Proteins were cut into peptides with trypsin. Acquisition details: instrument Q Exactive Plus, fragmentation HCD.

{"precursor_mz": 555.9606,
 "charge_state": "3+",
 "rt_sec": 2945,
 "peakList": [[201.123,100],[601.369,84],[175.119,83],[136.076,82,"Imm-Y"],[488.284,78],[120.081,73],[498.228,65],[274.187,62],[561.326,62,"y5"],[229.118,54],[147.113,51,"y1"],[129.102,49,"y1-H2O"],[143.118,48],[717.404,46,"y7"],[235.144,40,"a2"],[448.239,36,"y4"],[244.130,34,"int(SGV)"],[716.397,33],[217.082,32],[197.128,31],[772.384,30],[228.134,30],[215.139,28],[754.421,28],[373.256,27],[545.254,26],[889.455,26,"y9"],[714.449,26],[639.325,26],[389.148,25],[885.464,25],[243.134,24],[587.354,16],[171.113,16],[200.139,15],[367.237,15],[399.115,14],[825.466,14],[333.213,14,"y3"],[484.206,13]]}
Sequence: VYSGVLASGDGVIN[Deamidated]SVK
Est. probability: 90%
Mods: deamidation on N14; Chemical formula: C73H120N18O26; Monoisotopic mass: 1664.8621 Da; Precursor mass error: -1.3 ppm; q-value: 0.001; Observed mass: 1664.860 Da; Order not fixed by the main ion series: V1-S8, G9-D10, G11-V12, S15-V16